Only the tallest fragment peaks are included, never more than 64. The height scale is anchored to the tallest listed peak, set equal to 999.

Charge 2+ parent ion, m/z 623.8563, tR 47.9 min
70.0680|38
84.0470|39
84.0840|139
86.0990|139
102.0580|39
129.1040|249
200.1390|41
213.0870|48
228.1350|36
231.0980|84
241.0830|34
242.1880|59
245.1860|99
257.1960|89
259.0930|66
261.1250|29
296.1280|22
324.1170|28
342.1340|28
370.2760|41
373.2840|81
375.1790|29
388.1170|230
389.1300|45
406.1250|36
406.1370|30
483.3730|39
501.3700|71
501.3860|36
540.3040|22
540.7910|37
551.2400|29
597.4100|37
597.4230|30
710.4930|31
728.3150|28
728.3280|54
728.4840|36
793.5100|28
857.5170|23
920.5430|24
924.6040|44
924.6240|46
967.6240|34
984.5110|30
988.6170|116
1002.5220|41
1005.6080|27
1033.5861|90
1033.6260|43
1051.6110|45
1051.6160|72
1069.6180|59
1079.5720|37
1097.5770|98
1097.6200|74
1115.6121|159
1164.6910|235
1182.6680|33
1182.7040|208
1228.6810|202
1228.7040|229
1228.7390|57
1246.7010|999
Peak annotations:
| m/z | ion |
|---|---|
| 245.1860 | y2 +LL |
| 373.2840 | y3 +K |
| 501.3700 | y4 +K |
| 988.6170 | y8 |
| 259.0930 | b2 +EE |
| 406.1250 | b3 +M[+15.9949] |
| 1002.5220 | b8 |
| 1115.6121 | b9 +L |
| 597.4230 | y5-NH3 |
| 924.6240 | y8-CH4SO |
| 241.0830 | b2-H2O |
| 388.1170 | b3-H2O |
| 728.3280 | b6-H2O |
| 984.5110 | b8-H2O |
| 1051.6110 | b9-CH4SO |
| 1097.6200 | b9-H2O |
| 231.0980 | a2 |
| 1246.7010 | precursor |
| 86.0990 | imm. L/I |
Top hit: EEM[+15.9949]LNLKKLL
Conf.: very strong, 99%
Modifications: oxidation on M3
Calculated monoisotopic mass: 1245.7003 Da
Error: -1.8 ppm
Bonds covered: 6 of 9
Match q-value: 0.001
Species: Homo sapiens
Order not shown by the fragments: L4-L6

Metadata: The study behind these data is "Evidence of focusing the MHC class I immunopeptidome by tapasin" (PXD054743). Organism: Homo sapiens. Non-denaturing cell lysis, MHC class I immunoaffinity purification with pan-HLA class I antibody W6/32, acid elution of peptides, fractionation into 9 peptide pools per line; DDA on a SCIEX TripleTOF 5600+. Sample conditions: strain: LCL 721.220; material: B-lymphoblast cell line; genotype: HLA-B*44:02 with tapasin; extract: MHC class I immunoaffinity purified peptides, acid eluted; fraction: 2. A protease was not used on the sample before the peptides were measured. Spectra from TripleTOF 5600.